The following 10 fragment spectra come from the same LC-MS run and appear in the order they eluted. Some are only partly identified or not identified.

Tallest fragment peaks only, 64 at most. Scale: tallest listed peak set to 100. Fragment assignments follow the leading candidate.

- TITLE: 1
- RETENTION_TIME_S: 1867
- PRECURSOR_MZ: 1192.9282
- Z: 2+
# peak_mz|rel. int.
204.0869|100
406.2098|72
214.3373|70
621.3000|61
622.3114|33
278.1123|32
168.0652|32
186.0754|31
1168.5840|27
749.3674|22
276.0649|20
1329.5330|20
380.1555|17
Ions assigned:
mz,ion
406.2098,y3 +C[Carbamidomethyl]VK
621.3000,y5 +SQ
749.3674,y6 +Q
278.1123,b2 +YN
Potential peptides:
  YNC[Carbamidomethyl]DDGSDQC[Carbamidomethyl]QC[Carbamidomethyl]MQSQC[Carbamidomethyl]VK via the M+2 peak	45%
  YNC[Carbamidomethyl]DDGSDQC[Carbamidomethyl]Q[Deamidated]C[Carbamidomethyl]MQSQC[Carbamidomethyl]VK via the M+1 peak	5%
  YNC[Carbamidomethyl]DDGSDQ[Deamidated]C[Carbamidomethyl]QC[Carbamidomethyl]MQSQC[Carbamidomethyl]VK via the M+1 peak	5%
Deamidation and a 13C precursor both add about 1 Da.

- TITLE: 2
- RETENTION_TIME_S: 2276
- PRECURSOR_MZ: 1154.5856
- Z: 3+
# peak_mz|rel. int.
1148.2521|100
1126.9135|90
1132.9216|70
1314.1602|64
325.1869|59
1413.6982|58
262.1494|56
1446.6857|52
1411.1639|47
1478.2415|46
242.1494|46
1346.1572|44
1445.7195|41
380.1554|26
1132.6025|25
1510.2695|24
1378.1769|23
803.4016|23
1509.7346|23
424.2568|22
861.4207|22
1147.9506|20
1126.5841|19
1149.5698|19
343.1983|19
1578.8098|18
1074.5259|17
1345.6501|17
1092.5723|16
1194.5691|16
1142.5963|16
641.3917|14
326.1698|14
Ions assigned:
mz,ion
262.1494,y2 +SR
861.4207,y8
803.4016,y14 2+
1345.6501,y24 2+
1445.7195,y26 2+ +AE
1509.7346,y27 2+ +K
242.1494,b2 +QL
343.1983,b3 +T
641.3917,b6 +VKA
1413.6982,y26-CH4SO 2+
325.1869,b3-H2O
326.1698,b3-NH3
424.2568,b4-H2O
1149.5698,b21-NH3 2+
1148.2521,prec-NH3 3+
1346.1572,y24 2+ iso1
Potential peptides:
  QLTVKAEGEEKQTNQAVLISM[Oxidation]QRPGSQTESR via the M+2 peak	60%
  QLTVKAEGEEKQTNQAVLISMQRP[Oxidation]GSQTESR via the M+2 peak	20%
  QLTVKAEGEEKQTN[Deamidated]QAVLISM[Oxidation]QRPGSQTESR via the M+1 peak	5%

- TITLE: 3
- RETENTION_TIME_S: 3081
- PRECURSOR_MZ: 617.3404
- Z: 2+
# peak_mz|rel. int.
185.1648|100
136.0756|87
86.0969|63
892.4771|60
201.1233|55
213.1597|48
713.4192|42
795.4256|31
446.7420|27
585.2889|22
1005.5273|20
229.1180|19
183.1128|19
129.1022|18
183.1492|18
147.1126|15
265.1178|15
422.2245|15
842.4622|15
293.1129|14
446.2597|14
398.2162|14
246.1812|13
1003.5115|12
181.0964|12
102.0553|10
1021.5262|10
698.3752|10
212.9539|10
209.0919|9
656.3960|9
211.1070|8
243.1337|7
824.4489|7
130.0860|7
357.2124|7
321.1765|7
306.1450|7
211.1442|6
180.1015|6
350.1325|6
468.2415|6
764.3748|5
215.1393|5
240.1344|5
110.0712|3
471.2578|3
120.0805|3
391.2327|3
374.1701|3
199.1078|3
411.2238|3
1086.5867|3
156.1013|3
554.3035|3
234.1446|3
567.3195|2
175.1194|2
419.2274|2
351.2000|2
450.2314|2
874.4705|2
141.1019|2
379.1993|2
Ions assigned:
mz,ion
147.1126,y1 +K
234.1446,y2 +S
321.1765,y3 +S
422.2245,y4 +T
585.2889,y5 +Y
698.3752,y6 +L
795.4256,y7 +P
398.2162,y7 2+
892.4771,y8 +P
446.7420,y8 2+
1021.5262,y9 +E
213.1597,b2 +VI
129.1022,y1-H2O
130.0860,y1-NH3
874.4705,y8-H2O
1003.5115,y9-H2O
185.1648,a2
183.1492,int(PL-CO)
211.1442,int(PL)
215.1393,int(IE-CO)
243.1337,int(IE)
265.1178,int(YT)
471.2578,int(PPLY)
86.0969,imm(L/I)
102.0553,imm(E)
136.0756,imm(Y)
Potential peptides:
  VIEPPLYTSSK	75%

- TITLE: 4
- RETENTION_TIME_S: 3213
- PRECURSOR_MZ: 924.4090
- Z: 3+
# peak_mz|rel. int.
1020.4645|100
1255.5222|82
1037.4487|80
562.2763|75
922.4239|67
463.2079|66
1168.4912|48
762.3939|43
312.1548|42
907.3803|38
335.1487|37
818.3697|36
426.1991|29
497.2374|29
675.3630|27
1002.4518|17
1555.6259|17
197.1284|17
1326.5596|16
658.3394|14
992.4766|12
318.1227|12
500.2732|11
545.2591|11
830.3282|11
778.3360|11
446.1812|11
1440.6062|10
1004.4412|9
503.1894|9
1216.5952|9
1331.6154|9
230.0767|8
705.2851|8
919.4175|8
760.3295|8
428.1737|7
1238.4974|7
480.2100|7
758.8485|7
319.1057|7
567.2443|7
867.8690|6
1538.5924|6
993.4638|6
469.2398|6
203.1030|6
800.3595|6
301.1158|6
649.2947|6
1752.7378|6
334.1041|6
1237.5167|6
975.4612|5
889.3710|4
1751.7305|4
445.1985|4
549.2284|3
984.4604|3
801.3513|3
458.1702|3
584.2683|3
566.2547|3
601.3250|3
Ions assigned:
mz,ion
335.1487,y2 +C[Carbamidomethyl]R
463.2079,y3 +Q
562.2763,y4 +V
675.3630,y5 +I
762.3939,y6 +S
922.4239,y7 +C[Carbamidomethyl]
1037.4487,y8 +D
1168.4912,y9 +M
1255.5222,y10 +S
1326.5596,y11 +A
1440.6062,y12 +N
1555.6259,y13 +D
1751.7305,y15 +PV
203.1030,b2 +TT
649.2947,b6
778.3360,b7 +E
907.3803,b8 +E
1020.4645,b9 +I
1216.5952,b11 +PV
1331.6154,b12 +D
758.8485,b14 2+ +NA
318.1227,y2-NH3
445.1985,y3-H2O
446.1812,y3-NH3
658.3394,y5-NH3
1237.5167,y10-H2O
1238.4974,y10-NH3
1538.5924,y13-NH3
867.8690,y15-NH3 2+
503.1894,b5-H2O
760.3295,b7-H2O
889.3710,b8-H2O
1002.4518,b9-H2O
992.4766,a9
197.1284,int(PV)
230.0767,int(DN)
301.1158,int(DNA)
312.1548,int(PVD)
319.1057,int(TC[Carbamidomethyl]G)
334.1041,int(SMD)
426.1991,int(PVDN)
497.2374,int(PVDNA)
500.2732,int(KEEI)
584.2683,int(PVDNAS)
1752.7378,y15 iso1
Potential peptides:
  TTC[Carbamidomethyl]GTKEEIPVDNASMDC[Carbamidomethyl]SIVQC[Carbamidomethyl]R	75%

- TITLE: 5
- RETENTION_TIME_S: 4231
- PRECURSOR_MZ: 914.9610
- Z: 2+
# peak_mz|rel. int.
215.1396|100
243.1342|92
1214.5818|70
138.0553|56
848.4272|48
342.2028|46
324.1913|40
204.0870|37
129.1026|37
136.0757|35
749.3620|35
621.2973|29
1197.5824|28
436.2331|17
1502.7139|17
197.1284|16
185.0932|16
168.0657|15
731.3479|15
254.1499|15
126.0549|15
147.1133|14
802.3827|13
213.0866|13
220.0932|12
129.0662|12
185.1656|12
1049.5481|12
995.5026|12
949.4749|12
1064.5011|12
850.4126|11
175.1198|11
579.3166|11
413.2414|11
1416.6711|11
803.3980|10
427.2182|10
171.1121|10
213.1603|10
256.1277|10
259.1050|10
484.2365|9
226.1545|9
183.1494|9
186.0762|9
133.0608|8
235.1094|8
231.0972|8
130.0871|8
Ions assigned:
mz,ion
133.0608,y1 +N
220.0932,y2 +S
731.3479,y6
802.3827,y7 +A
1214.5818,y11
1416.6711,y13 +TT
243.1342,b2 +EI
342.2028,b3 +V
413.2414,b4 +A
324.1913,b3-H2O
215.1396,a2
436.2331,int(VAHQ)
621.2973,int(PDTVAH)
Potential peptides:
  EIVATTPDTVAHQVFSN	99%

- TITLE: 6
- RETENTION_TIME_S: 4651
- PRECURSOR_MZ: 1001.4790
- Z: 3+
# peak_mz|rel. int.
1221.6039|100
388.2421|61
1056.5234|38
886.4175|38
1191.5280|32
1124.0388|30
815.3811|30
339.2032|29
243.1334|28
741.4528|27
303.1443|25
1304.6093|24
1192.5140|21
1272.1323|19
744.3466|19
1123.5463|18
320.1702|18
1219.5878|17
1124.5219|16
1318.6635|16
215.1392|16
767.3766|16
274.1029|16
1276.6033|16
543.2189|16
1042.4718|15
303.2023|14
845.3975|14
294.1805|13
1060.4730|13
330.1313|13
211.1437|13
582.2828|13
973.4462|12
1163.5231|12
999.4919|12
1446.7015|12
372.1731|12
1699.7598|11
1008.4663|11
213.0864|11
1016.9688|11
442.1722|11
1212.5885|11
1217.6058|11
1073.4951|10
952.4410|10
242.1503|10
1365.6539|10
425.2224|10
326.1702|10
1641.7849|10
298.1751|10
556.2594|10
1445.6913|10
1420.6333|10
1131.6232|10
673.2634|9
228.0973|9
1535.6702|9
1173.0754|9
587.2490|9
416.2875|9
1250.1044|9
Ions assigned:
mz,ion
388.2421,y3 +GRR
952.4410,y17 2+
1123.5463,y20 2+ +TLQ
1173.0754,y21 2+ +V
1221.6039,y22 2+ +P
1272.1323,y23 2+ +T
274.1029,b3 +DGT
767.3766,y7-NH3
1212.5885,y22-H2O 2+
442.1722,b4-H2O
543.2189,b5-H2O
242.1503,int(GAL)
298.1751,int(TPV)
1124.0388,y20 2+ iso1
Potential peptides:
  DGTWTPVTLQC[Carbamidomethyl]TELTC[Carbamidomethyl]GALNPPSN[Deamidated]GRR	90%

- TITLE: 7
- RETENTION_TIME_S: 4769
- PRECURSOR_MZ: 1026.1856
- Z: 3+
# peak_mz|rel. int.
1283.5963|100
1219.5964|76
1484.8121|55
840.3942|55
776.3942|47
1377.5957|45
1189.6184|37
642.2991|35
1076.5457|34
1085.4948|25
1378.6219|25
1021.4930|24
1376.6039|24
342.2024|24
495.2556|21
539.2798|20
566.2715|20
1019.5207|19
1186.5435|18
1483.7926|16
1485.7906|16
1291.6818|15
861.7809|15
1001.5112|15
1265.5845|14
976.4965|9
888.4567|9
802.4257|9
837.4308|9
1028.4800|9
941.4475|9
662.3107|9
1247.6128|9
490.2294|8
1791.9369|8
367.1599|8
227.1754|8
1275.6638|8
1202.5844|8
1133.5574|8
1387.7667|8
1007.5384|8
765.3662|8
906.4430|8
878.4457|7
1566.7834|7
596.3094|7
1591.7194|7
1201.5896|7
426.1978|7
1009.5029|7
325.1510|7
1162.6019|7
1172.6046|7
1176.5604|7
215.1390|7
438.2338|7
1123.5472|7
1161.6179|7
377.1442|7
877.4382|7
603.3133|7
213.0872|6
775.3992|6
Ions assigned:
mz,ion
438.2338,y3 +YQK
539.2798,y4 +T
596.3094,y5 +G
840.3942,y7 +PM[Oxidation]
941.4475,y8 +T
1028.4800,y9 +S
1085.4948,y10 +G
1186.5435,y11 +T
1283.5963,y12 +P
642.2991,y12 2+
1566.7834,y15 +LGL
227.1754,b2 +IL
342.2024,b3 +D
603.3133,b5 +FN
1791.9369,b16
776.3942,y7-CH4SO
877.4382,y8-CH4SO
1021.4930,y10-CH4SO
1219.5964,y12-CH4SO
1265.5845,y12-H2O
367.1599,int(PGPD)
377.1442,int(DFN)
490.2294,int(LDFN)
495.2556,int(PGPDK)
878.4457,y8-CH4SO iso1
Potential peptides:
  ILDFNPGPDKYFTLGLPTGSTPM[Oxidation]GTYQK via the M+2 peak	85%

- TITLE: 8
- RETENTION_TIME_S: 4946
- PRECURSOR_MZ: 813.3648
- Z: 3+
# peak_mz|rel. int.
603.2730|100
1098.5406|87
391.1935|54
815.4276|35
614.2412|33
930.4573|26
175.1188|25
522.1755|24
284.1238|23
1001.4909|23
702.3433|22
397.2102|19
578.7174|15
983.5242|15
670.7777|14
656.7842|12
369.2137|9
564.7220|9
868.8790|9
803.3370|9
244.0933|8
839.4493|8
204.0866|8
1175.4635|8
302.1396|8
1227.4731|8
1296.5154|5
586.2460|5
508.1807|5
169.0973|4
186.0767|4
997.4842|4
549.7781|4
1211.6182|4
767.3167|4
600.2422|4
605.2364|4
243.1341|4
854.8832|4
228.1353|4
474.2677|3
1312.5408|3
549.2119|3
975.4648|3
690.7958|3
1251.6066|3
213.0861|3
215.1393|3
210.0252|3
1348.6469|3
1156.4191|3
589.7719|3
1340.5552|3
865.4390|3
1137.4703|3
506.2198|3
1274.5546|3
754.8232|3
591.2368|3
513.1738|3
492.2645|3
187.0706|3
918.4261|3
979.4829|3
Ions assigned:
mz,ion
175.1188,y1 +R
391.1935,y3 +SE
506.2198,y4 +D
603.2730,y5 +P
302.1396,y5 2+
702.3433,y6 +V
815.4276,y7 +L
930.4573,y8 +D
1001.4909,y9 +A
1098.5406,y10 +P
549.7781,y10 2+
1211.6182,y11 +L
244.0933,b3 +GGE
1156.4191,b11
1227.4731,b12 +A
1340.5552,b13 +L
586.2460,y5-NH3
169.0973,int(PA)
187.0706,int(GE)
213.0861,int(PD)
215.1393,int(TI)
243.1341,int(IE)
284.1238,int(PAD)
397.2102,int(LPAD)
Potential peptides:
  GGESDSETIELALPADLVPDSER, carrying a calcium ion in place of two protons (+37.947 Da) at an undetermined site	90%

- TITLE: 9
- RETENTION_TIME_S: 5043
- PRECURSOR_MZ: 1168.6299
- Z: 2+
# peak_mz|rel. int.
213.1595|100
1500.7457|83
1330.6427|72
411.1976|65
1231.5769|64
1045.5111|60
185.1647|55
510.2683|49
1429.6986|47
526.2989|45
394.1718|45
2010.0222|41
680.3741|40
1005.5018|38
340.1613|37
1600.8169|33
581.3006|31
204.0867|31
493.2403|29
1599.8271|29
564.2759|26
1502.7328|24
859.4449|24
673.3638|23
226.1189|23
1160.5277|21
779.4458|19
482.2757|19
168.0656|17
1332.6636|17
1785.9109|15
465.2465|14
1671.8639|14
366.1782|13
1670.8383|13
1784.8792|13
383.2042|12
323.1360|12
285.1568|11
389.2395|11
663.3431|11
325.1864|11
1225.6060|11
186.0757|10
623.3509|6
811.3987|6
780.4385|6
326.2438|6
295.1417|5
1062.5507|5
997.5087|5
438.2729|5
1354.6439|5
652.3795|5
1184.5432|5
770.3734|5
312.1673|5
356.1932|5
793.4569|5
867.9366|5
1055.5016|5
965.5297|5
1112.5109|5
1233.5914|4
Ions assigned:
mz,ion
389.2395,y3 +LEK
526.2989,y4 +H
673.3638,y5 +F
859.4449,y6 +W
1045.5111,y8 +GE
1160.5277,y9 +D
1231.5769,y10 +A
1330.6427,y11 +V
1429.6986,y12 +V
1500.7457,y13 +A
1599.8271,y14 +V
1670.8383,y15 +A
1784.8792,y16 +N
2010.0222,y19 +PGA
1005.5018,y19 2+
213.1595,b2 +VI
326.2438,b3 +I
185.1647,a2
226.1189,int(PGA)
285.1568,int(NAV)
340.1613,int(PGAN)
356.1932,int(ANAV)
411.1976,int(PGANA)
510.2683,int(PGANAV)
1600.8169,y14 iso1
Potential peptides:
  VIIPGANAVAVVADGEWFHLEK via the M+1 peak	99%

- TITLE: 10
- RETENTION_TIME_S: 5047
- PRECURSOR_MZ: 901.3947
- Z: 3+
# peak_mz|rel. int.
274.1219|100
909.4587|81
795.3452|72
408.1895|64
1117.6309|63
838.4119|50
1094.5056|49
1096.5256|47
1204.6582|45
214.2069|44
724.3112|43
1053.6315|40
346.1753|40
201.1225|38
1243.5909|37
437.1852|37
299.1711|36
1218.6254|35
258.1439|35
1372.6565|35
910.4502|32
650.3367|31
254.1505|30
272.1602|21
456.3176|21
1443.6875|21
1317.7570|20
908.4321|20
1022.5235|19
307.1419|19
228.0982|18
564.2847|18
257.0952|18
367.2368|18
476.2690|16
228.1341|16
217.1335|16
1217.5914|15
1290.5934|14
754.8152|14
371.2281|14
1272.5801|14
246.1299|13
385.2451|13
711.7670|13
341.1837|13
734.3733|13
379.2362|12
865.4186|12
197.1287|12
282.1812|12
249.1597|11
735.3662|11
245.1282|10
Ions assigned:
mz,ion
307.1419,y2 +C[Carbamidomethyl]K
408.1895,y3 +T
564.2847,y5 +GV
724.3112,y6 +C[Carbamidomethyl]
795.3452,y7 +A
908.4321,y8 +I
1094.5056,y10 +GE
245.1282,b2 +FP
217.1335,a2
Potential peptides:
  FPPAIM[Oxidation]C[Carbamidomethyl]LSDGTWDGEIAC[Carbamidomethyl]GVTC[Carbamidomethyl]K via the M+1 peak	60%
  FPPAIMC[Carbamidomethyl]LSDGTW[Oxidation]DGEIAC[Carbamidomethyl]GVTC[Carbamidomethyl]K via the M+1 peak	25%
The doubt is over which residue is modified.

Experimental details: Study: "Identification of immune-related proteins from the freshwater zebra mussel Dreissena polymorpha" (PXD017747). Derived from Dreissena polymorpha. Digestion of the proteins employed trypsin. Instrument | Q Exactive HF.